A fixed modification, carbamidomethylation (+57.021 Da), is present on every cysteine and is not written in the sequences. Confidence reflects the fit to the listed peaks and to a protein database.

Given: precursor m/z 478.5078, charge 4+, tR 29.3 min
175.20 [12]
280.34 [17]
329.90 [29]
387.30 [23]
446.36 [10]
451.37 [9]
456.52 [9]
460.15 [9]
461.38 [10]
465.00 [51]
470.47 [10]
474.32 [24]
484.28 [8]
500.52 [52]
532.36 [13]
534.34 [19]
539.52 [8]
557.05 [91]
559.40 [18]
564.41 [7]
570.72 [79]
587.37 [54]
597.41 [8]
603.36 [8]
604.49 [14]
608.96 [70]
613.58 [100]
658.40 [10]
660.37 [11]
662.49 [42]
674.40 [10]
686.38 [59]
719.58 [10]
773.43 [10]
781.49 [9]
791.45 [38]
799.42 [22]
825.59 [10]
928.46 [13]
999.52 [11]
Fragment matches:
y(1) +R 175.20
y(3) +PD 387.30
y(4) +F 534.34
y(5) +K 662.49
y(6) +E 791.45
y(7) +H 928.46
y(7)²⁺ 465.00
y(8) +A 999.52
y(8)²⁺ 500.52
y(9)²⁺ +L 557.05
y(10)²⁺ +I 613.58
y(12)²⁺ +IV 719.58
y(13)³⁺ +R 532.36
y(14)³⁺ +D 570.72
y(15)³⁺ +D 608.96
b(5) 587.37
b(6) +V 686.38
b(7) +I 799.42
b(12)³⁺ 460.15
y(6)-H2O 773.43
y(10)-H2O²⁺ 604.49
y(14)-H2O³⁺ 564.41
b(7)-H2O 781.49
a(5) 559.40
a(6) 658.40
Match: SDDRIVILAHEKFPDR
Reliability: almost certain, 99%
Modifications: none | Calculated mass: 1910.0010 Da | Precursor error: +0.6 ppm | Explained intensity: 82%

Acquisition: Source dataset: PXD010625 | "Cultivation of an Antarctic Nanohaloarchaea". Sample conditions: run type: fraction series; organism: Candidatus Nanohaloarchaeum antarcticus with Halorubrum lacusprofundi (enrichment co-culture); material: cells (whole cell protein extract); extract: SDS-PAGE gel slice, in-gel trypsin digest; fraction: gel slice below 52 kDa. The digest was prepared with trypsin. The instrument was Orbitrap Fusion Lumos. Fragment m/z values are accurate only to about 0.5.